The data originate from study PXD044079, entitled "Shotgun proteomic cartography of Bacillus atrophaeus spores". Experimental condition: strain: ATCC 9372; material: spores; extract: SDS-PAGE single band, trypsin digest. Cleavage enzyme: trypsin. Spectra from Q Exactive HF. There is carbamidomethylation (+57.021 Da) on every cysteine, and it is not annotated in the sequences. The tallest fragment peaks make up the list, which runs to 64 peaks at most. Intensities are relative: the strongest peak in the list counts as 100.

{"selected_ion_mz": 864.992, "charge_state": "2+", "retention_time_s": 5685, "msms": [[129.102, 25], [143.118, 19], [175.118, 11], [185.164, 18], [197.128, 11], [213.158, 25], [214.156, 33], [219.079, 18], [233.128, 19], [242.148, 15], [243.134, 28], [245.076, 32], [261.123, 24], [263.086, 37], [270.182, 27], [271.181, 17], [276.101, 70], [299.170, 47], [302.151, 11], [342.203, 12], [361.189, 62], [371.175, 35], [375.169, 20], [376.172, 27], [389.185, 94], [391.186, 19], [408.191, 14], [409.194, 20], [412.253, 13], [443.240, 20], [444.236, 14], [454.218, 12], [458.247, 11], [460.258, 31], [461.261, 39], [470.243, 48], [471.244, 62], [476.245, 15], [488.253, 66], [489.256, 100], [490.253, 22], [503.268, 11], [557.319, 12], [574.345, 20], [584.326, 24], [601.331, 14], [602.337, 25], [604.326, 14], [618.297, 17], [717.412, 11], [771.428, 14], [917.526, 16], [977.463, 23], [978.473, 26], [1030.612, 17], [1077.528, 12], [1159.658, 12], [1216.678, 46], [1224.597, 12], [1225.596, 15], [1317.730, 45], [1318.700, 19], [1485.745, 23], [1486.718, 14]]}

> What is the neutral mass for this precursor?
1727.969 Da, from (m/z − 1.00728) × 2.

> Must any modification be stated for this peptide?
No modifications to list.

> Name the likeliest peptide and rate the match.
LGQLTGELSLIEKAEK
Estimated confidence: 99%
Other candidates: nothing close

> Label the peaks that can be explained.
129.102	y1-H2O
143.118	a2
299.170	b3
412.253	b4
604.326	y5
717.412	y6
771.428	y14-NH3^2
917.526	y8
1030.612	y9
1159.658	y10
1216.678	y11
1317.730	y12